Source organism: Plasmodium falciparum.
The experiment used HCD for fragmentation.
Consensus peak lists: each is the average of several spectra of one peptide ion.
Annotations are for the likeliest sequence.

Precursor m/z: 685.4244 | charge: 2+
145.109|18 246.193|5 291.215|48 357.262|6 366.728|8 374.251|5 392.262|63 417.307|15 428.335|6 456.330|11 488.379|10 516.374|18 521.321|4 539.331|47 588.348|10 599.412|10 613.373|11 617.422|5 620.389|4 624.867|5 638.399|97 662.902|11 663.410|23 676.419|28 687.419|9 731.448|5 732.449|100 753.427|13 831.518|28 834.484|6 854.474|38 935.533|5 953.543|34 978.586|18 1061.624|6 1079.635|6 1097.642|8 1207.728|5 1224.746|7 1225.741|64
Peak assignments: whole tag 145.109 | y1 291.215 | b4 2+ 366.728 | y2-H2O 374.251 | y2 392.262 | b1 417.307 | a2 488.379 | b2 516.374 | y3-H2O 521.321 | y3 539.331 | b3-H2O 599.412 | b3 617.422 | y4-H2O 620.389 | y4 638.399 | precursor-H2O 2+ 676.419 | b4 732.449 | y5 753.427 | b5 831.518 | y6 854.474 | y7-H2O 935.533 | y7 953.543 | b6 978.586 | b7-H2O 1061.624 | b7 1079.635
Candidate peptides:
  [iTRAQ4plex]-K[iTRAQ4plex]VTDVFTK[iTRAQ4plex] - 0.99
Monoisotopic mass: 1368.8342 Da | Share of listed intensity explained: 77% | Bonds covered: 7 of 7